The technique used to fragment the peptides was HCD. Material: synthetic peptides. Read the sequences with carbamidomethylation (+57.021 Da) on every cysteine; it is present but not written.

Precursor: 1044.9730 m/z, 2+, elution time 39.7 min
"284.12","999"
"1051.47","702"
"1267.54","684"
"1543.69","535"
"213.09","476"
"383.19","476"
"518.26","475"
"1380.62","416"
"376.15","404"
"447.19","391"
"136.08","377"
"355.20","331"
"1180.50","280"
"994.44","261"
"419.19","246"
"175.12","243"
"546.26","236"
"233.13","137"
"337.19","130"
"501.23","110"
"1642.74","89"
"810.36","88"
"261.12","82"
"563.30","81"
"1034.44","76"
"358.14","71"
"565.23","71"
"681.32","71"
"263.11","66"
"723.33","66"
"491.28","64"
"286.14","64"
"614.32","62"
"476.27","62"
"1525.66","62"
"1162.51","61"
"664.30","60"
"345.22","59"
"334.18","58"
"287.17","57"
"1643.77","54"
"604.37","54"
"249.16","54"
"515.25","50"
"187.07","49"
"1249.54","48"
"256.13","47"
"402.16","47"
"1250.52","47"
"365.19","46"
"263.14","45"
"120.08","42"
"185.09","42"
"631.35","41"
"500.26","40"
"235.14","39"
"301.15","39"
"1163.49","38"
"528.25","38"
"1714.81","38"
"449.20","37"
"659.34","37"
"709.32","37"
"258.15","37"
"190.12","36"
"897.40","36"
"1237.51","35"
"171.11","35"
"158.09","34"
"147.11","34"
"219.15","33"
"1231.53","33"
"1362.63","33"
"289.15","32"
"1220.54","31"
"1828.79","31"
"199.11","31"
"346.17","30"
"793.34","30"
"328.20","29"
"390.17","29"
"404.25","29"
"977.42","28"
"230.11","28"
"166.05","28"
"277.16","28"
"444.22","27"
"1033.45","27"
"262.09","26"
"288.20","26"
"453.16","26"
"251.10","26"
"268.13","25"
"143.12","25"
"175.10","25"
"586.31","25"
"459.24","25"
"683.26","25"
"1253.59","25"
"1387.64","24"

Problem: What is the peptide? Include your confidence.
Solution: YPDAVYLSEGPSSCSMGIR
ID confidence: 0.99
Lower-ranked matches: n/a

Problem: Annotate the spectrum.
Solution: 284.12 -> int. PDA, 1051.47 -> y10, 1267.54 -> y12, 1543.69 -> y14, 213.09 -> int. PD, 383.19 -> int. PDAV, 518.26 -> a5, 1380.62 -> y13, 376.15 -> b3, 447.19 -> b4, 136.08 -> imm(Y), 1180.50 -> y11, 994.44 -> y9, 419.19 -> a4, 175.12 -> y1, 546.26 -> b5, 233.13 -> a2, 1642.74 -> y15, 810.36 -> y7, 261.12 -> b2, 563.30 -> y5, 1034.44 -> y10-NH3, 358.14 -> b3-H2O, 681.32 -> a6, 723.33 -> y6, 286.14 -> int. DAV, 476.27 -> y4, 1525.66 -> y14-H2O, 1162.51 -> y11-H2O, 345.22 -> y3, 334.18 -> int. AVY, 249.16 -> int. YL-CO, 187.07 -> int. DA, 1249.54 -> y12-H2O, 1250.52 -> y12-NH3, 263.14 -> int. VY, 185.09 -> int. PS, 235.14 -> int. VY-CO, 1163.49 -> y11-NH3, 528.25 -> b5-H2O, 449.20 -> int. DAVY, 659.34 -> int. PDAVYL, 709.32 -> b6, 897.40 -> y8, 171.11 -> int. AV, 158.09 -> y1-NH3, 1362.63 -> y13-H2O, 1828.79 -> y17, 793.34 -> y7-NH3, 328.20 -> y3-NH3, 977.42 -> y9-NH3, 277.16 -> int. YL, 1033.45 -> y10-H2O, 288.20 -> y2, 143.12 -> int. AV-CO, 459.24 -> y4-NH3

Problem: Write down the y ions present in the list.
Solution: y1, y2, y3, y4, y5, y6, y7, y8, y9, y10, y11, y12, y13, y14, y15 and y17.